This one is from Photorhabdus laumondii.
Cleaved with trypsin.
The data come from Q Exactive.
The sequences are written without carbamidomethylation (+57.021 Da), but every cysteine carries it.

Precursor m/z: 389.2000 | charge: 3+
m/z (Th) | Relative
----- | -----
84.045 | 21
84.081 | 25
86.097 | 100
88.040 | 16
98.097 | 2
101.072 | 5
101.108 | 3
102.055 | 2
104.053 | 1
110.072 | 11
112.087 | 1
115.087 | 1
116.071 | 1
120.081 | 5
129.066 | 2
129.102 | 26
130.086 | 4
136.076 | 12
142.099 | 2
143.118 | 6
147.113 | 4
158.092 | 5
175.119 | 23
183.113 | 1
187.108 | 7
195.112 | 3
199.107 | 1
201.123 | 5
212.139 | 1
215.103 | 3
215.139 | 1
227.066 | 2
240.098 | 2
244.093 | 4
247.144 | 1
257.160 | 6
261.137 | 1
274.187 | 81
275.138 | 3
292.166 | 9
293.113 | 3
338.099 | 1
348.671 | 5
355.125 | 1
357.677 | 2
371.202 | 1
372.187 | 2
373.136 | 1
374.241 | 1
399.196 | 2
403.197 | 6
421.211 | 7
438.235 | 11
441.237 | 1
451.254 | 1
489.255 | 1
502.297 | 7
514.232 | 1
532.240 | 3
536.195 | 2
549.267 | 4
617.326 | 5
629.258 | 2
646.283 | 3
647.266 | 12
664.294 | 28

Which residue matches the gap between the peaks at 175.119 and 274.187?
It works out to 99.068, which fits valine (V) (residue mass 99.068).

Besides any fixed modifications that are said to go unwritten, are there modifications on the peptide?
No, none to report.

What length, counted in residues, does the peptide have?
A total of 9 residues.

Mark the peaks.
175.12 (y1+), 274.19 (y2+), 195.11 (y3++), 502.30 (y4+), 617.33 (y5+), 292.17 (b2+), 421.21 (b3+), 549.27 (b4+), 275.14 (b4++), 664.29 (b5+), 158.09 (y1-NH3+), 257.16 (y2-NH3+), 371.20 (y3-H2O+), 372.19 (y3-NH3+), 403.20 (b3-H2O+), 532.24 (b4-NH3+), 646.28 (b5-H2O+), 647.27 (b5-NH3+), 101.11 (a1+), 187.11 (int(DV-CO)), 215.10 (int(DV)), 244.09 (int(QD)), 293.11 (int(YE)), 355.13 (int(EQD-H2O)), 373.14 (int(EQD)), 536.20 (int(YEQD)), 84.05 (E-H2O immonium), 84.08 (K-NH3 immonium), 86.10 (L/I immonium), 88.04 (D immonium), 101.07 (Q immonium), 102.06 (E immonium), 112.09 (R-NH3 immonium), 136.08 (Y immonium)

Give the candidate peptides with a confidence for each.
KYEQDIDVR
Match confidence: 99%
Other possibilities: n/a